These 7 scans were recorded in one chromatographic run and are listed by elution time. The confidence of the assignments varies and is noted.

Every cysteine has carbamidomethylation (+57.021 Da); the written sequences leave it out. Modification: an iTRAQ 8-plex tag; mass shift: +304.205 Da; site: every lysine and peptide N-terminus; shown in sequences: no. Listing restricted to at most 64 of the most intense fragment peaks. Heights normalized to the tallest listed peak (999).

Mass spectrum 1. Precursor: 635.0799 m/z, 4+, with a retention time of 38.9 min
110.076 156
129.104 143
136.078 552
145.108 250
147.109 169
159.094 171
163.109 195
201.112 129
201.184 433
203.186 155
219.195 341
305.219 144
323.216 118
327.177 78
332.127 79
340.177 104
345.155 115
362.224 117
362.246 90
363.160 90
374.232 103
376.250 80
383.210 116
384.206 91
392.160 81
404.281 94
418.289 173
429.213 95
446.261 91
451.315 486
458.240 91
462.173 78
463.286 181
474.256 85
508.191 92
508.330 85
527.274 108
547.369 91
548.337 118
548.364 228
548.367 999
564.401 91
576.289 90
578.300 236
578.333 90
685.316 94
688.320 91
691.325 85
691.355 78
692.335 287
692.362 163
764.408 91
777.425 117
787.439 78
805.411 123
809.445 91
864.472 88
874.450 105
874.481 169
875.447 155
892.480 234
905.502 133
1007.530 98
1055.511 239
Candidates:
1. GTN[Deamidated]NLSYVGGDMFQSIPK [favoured]
2. GTNN[Deamidated]LSYVGGDMFQSIPK [outside chance]
Same sequence; the site is what is uncertain.
Identified fragments under the best match:
110.076 156 none
129.104 143 none
136.078 552 imm(Y)
145.108 250 none
147.109 169 none
159.094 171 none
163.109 195 none
201.112 129 none
201.184 433 none
203.186 155 none
219.195 341 none
305.219 144 none
323.216 118 none
327.177 78 none
332.127 79 none
340.177 104 none
345.155 115 none
362.224 117 none
362.246 90 none
363.160 90 none
374.232 103 none
376.250 80 none
383.210 116 none
384.206 91 none
392.160 81 none
404.281 94 none
418.289 173 none
429.213 95 none
446.261 91 none
451.315 486 y1
458.240 91 none
462.173 78 none
463.286 181 b2
474.256 85 none
508.191 92 none
508.330 85 none
527.274 108 none
547.369 91 none
548.337 118 none
548.364 228 none
548.367 999 y2
564.401 91 none
576.289 90 none
578.300 236 b3
578.333 90 none
685.316 94 none
688.320 91 none
691.325 85 none
691.355 78 none
692.335 287 none
692.362 163 b4
764.408 91 none
777.425 117 none
787.439 78 b5-H2O
805.411 123 none
809.445 91 none
864.472 88 a6
874.450 105 b6-H2O
874.481 169 none
875.447 155 b6-NH3
892.480 234 b6
905.502 133 none
1007.530 98 none
1055.511 239 b7

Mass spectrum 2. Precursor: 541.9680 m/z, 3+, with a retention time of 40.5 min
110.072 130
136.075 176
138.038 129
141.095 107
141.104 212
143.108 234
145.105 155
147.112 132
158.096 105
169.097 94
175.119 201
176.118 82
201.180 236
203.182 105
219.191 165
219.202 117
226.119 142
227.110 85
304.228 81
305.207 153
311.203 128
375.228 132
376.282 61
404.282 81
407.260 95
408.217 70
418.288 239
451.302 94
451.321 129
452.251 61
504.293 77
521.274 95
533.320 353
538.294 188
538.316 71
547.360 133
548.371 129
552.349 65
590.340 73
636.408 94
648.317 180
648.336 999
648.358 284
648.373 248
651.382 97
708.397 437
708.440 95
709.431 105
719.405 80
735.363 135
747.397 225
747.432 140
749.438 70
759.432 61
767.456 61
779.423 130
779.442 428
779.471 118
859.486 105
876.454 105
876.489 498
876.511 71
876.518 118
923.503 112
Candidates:
1. LDDVPAGIYSLR at M+1 [secure]
Bond coverage: 9 of 11; Stretches of unproven order: L1-D2, S10-L11
Identified fragments:
110.072 130 none
136.075 176 imm(Y)
138.038 129 none
141.095 107 none
141.104 212 none
143.108 234 none
145.105 155 none
147.112 132 none
158.096 105 none
169.097 94 none
175.119 201 y1
176.118 82 none
201.180 236 none
203.182 105 none
219.191 165 none
219.202 117 none
226.119 142 internal PAG
227.110 85 none
304.228 81 none
305.207 153 none
311.203 128 none
375.228 132 y3
376.282 61 none
404.282 81 none
407.260 95 none
408.217 70 none
418.288 239 none
451.302 94 none
451.321 129 none
452.251 61 none
504.293 77 none
521.274 95 y4-NH3
533.320 353 b2
538.294 188 y4
538.316 71 none
547.360 133 none
548.371 129 none
552.349 65 none
590.340 73 none
636.408 94 none
648.317 180 none
648.336 999 none
648.358 284 b3
648.373 248 none
651.382 97 y5
708.397 437 y6
708.440 95 none
709.431 105 none
719.405 80 none
735.363 135 none
747.397 225 none
747.432 140 b4
749.438 70 none
759.432 61 none
767.456 61 none
779.423 130 none
779.442 428 y7
779.471 118 none
859.486 105 none
876.454 105 none
876.489 498 y8
876.511 71 none
876.518 118 none
923.503 112 none

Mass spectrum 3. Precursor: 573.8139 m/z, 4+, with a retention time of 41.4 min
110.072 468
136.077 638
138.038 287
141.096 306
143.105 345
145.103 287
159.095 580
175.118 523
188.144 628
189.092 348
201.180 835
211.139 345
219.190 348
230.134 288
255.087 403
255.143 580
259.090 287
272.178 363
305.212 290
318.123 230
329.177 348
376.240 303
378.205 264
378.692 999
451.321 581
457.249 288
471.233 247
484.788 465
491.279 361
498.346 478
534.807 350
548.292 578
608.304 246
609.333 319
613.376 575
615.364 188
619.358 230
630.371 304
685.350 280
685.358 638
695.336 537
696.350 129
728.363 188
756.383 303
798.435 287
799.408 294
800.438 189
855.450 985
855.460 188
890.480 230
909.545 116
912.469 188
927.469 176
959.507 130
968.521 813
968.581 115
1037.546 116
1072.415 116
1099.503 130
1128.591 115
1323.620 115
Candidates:
1. AN[Deamidated]GHAVLVVAEGAGQDIIPR [secure]
Bond coverage: 10 of 19; Protein's organism: Arachis hypogaea; Stretches of unproven order: A1-N2, L7-A10, E11-A13, G14-Q15, I17-P19
Identified fragments:
110.072 468 imm(H)
136.077 638 none
138.038 287 none
141.096 306 none
143.105 345 none
145.103 287 none
159.095 580 none
175.118 523 y1
188.144 628 none
189.092 348 none
201.180 835 none
211.139 345 none
219.190 348 none
230.134 288 none
255.087 403 none
255.143 580 y2-NH3
259.090 287 none
272.178 363 none
305.212 290 tag ion
318.123 230 none
329.177 348 none
376.240 303 none
378.205 264 none
378.692 999 none
451.321 581 none
457.249 288 none
471.233 247 none
484.788 465 none
491.279 361 b2
498.346 478 y4
534.807 350 none
548.292 578 b3
608.304 246 none
609.333 319 none
613.376 575 y5
615.364 188 none
619.358 230 b10^2
630.371 304 none
685.350 280 none
685.358 638 b4
695.336 537 none
696.350 129 none
728.363 188 none
756.383 303 b5
798.435 287 y7
799.408 294 none
800.438 189 none
855.450 985 none
855.460 188 b6
890.480 230 none
909.545 116 none
912.469 188 none
927.469 176 none
959.507 130 none
968.521 813 none
968.581 115 none
1037.546 116 y10-H2O
1072.415 116 none
1099.503 130 none
1128.591 115 none
1323.620 115 none

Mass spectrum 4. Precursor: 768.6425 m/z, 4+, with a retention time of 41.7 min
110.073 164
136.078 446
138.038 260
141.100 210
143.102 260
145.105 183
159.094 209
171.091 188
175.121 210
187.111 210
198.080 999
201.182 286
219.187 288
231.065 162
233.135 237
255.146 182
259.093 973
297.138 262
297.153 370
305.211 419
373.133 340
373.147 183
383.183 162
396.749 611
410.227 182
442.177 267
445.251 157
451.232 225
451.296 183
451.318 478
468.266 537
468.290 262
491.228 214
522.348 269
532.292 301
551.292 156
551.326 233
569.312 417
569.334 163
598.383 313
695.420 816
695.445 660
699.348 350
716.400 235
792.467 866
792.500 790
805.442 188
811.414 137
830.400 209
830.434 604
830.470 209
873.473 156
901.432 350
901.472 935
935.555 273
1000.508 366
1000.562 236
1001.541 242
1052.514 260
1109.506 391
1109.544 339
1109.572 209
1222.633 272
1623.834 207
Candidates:
1. YTFNAVVSQQDLDDTYNPPFK at M+1 [favoured]
2. YTFNAVVSQQDLDDTYN[Deamidated]PPFK [outside chance]
A deamidated peptide is hard to tell from a heavier isotope of the unmodified one.
Identified fragments under the best match:
110.073 164 none
136.078 446 imm(Y)
138.038 260 none
141.100 210 none
143.102 260 none
145.105 183 none
159.094 209 none
171.091 188 none
175.121 210 none
187.111 210 none
198.080 999 none
201.182 286 none
219.187 288 none
231.065 162 none
233.135 237 none
255.146 182 none
259.093 973 none
297.138 262 none
297.153 370 none
305.211 419 tag ion
373.133 340 none
373.147 183 none
383.183 162 none
396.749 611 y4^2
410.227 182 none
442.177 267 none
445.251 157 y5-NH3^2
451.232 225 none
451.296 183 none
451.318 478 y1
468.266 537 none
468.290 262 none
491.228 214 none
522.348 269 none
532.292 301 none
551.292 156 none
551.326 233 none
569.312 417 none
569.334 163 b2
598.383 313 y2
695.420 816 none
695.445 660 y3
699.348 350 none
716.400 235 b3
792.467 866 none
792.500 790 y4
805.442 188 none
811.414 137 none
830.400 209 none
830.434 604 b4
830.470 209 none
873.473 156 a5
901.432 350 none
901.472 935 b5
935.555 273 none
1000.508 366 none
1000.562 236 none
1001.541 242 none
1052.514 260 none
1109.506 391 none
1109.544 339 none
1109.572 209 none
1222.633 272 none
1623.834 207 none

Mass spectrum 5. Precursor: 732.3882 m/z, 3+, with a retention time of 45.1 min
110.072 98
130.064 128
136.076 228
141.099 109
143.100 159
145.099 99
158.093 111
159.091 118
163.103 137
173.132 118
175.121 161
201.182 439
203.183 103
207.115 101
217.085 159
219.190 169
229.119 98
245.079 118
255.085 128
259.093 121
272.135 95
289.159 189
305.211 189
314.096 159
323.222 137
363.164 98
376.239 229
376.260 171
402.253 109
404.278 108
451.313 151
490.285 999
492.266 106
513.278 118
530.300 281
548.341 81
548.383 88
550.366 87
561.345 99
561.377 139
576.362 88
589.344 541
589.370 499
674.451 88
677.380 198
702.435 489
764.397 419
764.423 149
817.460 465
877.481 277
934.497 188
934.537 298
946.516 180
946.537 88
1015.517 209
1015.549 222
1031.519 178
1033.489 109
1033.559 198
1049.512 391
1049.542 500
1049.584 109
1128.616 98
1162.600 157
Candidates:
1. ANVLDESLN[Deamidated]GLSFQINR [probable]
Bond coverage: 15 of 16; Protein's organism: Arachis hypogaea; Stretches of unproven order: A1-N2
Identified fragments:
110.072 98 none
130.064 128 none
136.076 228 none
141.099 109 none
143.100 159 none
145.099 99 none
158.093 111 y1-NH3
159.091 118 none
163.103 137 none
173.132 118 none
175.121 161 y1
201.182 439 none
203.183 103 none
207.115 101 none
217.085 159 none
219.190 169 none
229.119 98 none
245.079 118 none
255.085 128 none
259.093 121 none
272.135 95 y2-NH3
289.159 189 y2
305.211 189 tag ion
314.096 159 none
323.222 137 none
363.164 98 internal SFQ
376.239 229 none
376.260 171 none
402.253 109 y3
404.278 108 none
451.313 151 none
490.285 999 b2
492.266 106 none
513.278 118 y4-NH3
530.300 281 y4
548.341 81 none
548.383 88 none
550.366 87 none
561.345 99 none
561.377 139 a3
576.362 88 none
589.344 541 none
589.370 499 b3
674.451 88 none
677.380 198 y5
702.435 489 b4
764.397 419 y6
764.423 149 none
817.460 465 b5
877.481 277 y7
934.497 188 y8
934.537 298 none
946.516 180 b6
946.537 88 none
1015.517 209 none
1015.549 222 b7-H2O
1031.519 178 y9-H2O
1033.489 109 none
1033.559 198 b7
1049.512 391 none
1049.542 500 y9
1049.584 109 none
1128.616 98 b8-H2O
1162.600 157 y10

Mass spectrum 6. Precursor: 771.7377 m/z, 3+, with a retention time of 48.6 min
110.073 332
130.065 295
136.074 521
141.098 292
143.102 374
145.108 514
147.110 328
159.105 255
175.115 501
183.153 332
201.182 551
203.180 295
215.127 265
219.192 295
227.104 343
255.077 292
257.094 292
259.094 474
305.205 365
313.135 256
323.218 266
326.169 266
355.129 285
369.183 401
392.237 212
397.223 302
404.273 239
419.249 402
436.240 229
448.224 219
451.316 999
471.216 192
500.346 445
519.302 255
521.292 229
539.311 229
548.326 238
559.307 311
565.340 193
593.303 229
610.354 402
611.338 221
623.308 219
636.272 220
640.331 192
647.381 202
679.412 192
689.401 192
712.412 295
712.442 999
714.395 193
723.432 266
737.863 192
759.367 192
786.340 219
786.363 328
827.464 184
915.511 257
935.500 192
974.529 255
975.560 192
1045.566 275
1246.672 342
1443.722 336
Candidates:
1. NM[Oxidation]GYPVDGLAFDPDLVIR at M+1 [probable]
Bond coverage: 8 of 17; Protein's organism: Arachis hypogaea; Stretches of unproven order: M2-G3, P5-L9, P13-D14, L15-R18
Identified fragments:
110.073 332 none
130.065 295 none
136.074 521 imm(Y)
141.098 292 none
143.102 374 none
145.108 514 none
147.110 328 none
159.105 255 none
175.115 501 none
183.153 332 none
201.182 551 none
203.180 295 none
215.127 265 none
219.192 295 none
227.104 343 none
255.077 292 none
257.094 292 none
259.094 474 none
305.205 365 none
313.135 256 none
323.218 266 none
326.169 266 none
355.129 285 none
369.183 401 none
392.237 212 none
397.223 302 none
404.273 239 none
419.249 402 b1
436.240 229 none
448.224 219 none
451.316 999 none
471.216 192 none
500.346 445 y4
519.302 255 none
521.292 229 none
539.311 229 none
548.326 238 none
559.307 311 none
565.340 193 none
593.303 229 none
610.354 402 none
611.338 221 none
623.308 219 b3
636.272 220 none
640.331 192 none
647.381 202 none
679.412 192 none
689.401 192 none
712.412 295 none
712.442 999 y6
714.395 193 none
723.432 266 none
737.863 192 none
759.367 192 none
786.340 219 none
786.363 328 b4
827.464 184 y7
915.511 257 none
935.500 192 none
974.529 255 y8
975.560 192 none
1045.566 275 y9
1246.672 342 none
1443.722 336 none

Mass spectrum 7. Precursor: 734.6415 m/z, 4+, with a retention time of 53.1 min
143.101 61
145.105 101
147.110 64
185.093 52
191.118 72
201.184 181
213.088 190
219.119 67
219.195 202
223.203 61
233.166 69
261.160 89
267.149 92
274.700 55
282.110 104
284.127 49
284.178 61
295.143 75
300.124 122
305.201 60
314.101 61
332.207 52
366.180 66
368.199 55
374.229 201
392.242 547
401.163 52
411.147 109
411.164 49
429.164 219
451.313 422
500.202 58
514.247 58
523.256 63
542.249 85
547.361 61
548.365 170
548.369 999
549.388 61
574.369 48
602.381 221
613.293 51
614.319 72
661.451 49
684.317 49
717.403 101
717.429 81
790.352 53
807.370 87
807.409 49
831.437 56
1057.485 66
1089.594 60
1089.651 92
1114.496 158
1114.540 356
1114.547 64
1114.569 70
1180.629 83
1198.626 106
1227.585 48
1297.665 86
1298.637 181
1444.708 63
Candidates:
1. SPIDNGAD[Dehydrated]GIAFFIAAPDSEIPK [outside chance]
Identified fragments:
143.101 61 none
145.105 101 none
147.110 64 none
185.093 52 none
191.118 72 none
201.184 181 none
213.088 190 none
219.119 67 none
219.195 202 none
223.203 61 none
233.166 69 none
261.160 89 none
267.149 92 none
274.700 55 none
282.110 104 none
284.127 49 none
284.178 61 none
295.143 75 none
300.124 122 none
305.201 60 none
314.101 61 none
332.207 52 none
366.180 66 internal AFF
368.199 55 none
374.229 201 none
392.242 547 b1
401.163 52 none
411.147 109 none
411.164 49 none
429.164 219 none
451.313 422 y1
500.202 58 none
514.247 58 none
523.256 63 none
542.249 85 none
547.361 61 none
548.365 170 none
548.369 999 y2
549.388 61 none
574.369 48 none
602.381 221 b3
613.293 51 none
614.319 72 none
661.451 49 y3
684.317 49 none
717.403 101 b4
717.429 81 none
790.352 53 none
807.370 87 none
807.409 49 none
831.437 56 b5
1057.485 66 none
1089.594 60 y7
1089.651 92 none
1114.496 158 none
1114.540 356 none
1114.547 64 none
1114.569 70 none
1180.629 83 none
1198.626 106 none
1227.585 48 none
1297.665 86 b11
1298.637 181 none
1444.708 63 b12

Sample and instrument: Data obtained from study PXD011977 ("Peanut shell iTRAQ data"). Sample organism: Arachis hypogaea. Sample details: run type: fraction series; material: shell; extract: high-pH reversed-phase peptide fraction; itraq channels: mixed treatment conditions. The digest was prepared with trypsin. Spectra from TripleTOF 5600.